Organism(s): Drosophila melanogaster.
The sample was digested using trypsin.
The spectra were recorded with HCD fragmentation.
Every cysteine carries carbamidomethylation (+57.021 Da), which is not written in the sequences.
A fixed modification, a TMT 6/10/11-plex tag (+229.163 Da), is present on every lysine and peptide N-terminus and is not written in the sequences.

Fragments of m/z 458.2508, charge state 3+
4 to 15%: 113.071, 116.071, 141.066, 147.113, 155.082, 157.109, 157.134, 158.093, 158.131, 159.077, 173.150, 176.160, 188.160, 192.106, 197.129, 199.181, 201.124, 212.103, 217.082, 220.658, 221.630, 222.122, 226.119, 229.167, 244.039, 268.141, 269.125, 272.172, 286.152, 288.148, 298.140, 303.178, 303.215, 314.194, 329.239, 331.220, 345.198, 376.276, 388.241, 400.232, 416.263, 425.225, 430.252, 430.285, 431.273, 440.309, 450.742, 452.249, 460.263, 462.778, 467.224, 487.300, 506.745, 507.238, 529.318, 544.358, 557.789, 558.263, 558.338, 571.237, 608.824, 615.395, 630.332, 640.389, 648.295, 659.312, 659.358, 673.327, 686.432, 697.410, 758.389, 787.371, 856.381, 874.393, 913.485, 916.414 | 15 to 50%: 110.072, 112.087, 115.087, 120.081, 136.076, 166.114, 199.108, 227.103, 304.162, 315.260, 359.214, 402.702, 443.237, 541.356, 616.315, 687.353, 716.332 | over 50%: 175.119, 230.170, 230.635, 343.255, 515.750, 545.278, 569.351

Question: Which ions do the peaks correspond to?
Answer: [(175.119, "y(1)"), (331.220, "y(2)"), (166.114, "y(2) 2+"), (460.263, "y(3)"), (230.635, "y(3) 2+"), (288.148, "y(4) 2+"), (402.702, "y(7) 2+"), (467.224, "y(8) 2+"), (515.750, "y(9) 2+"), (343.255, "b(1)"), (440.309, "b(2)"), (569.351, "b(3)"), (640.389, "b(4)"), (697.410, "b(5)"), (913.485, "b(7)"), (157.109, "y(1)-H2O"), (158.093, "y(1)-NH3"), (314.194, "y(2)-NH3"), (443.237, "y(3)-NH3"), (221.630, "y(3)-H2O 2+"), (222.122, "y(3)-NH3 2+"), (558.263, "y(4)-NH3"), (659.312, "y(5)-NH3"), (716.332, "y(6)-NH3"), (787.371, "y(7)-NH3"), (916.414, "y(8)-NH3"), (506.745, "y(9)-H2O 2+"), (507.238, "y(9)-NH3 2+"), (315.260, "a(1)"), (541.356, "a(3)"), (452.249, "p-H2O 3+"), (141.066, "internal GT-H2O"), (159.077, "internal GT"), (199.108, "internal PE-CO"), (217.082, "internal TD"), (227.103, "internal PE"), (268.141, "internal ER-H2O"), (286.152, "internal ER"), (298.140, "internal PEA"), (571.237, "internal PEAGTD"), (112.087, "imm(R-NH3)"), (230.170, "whole tag")]

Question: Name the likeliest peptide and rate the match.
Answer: LPEAGTDERR 99%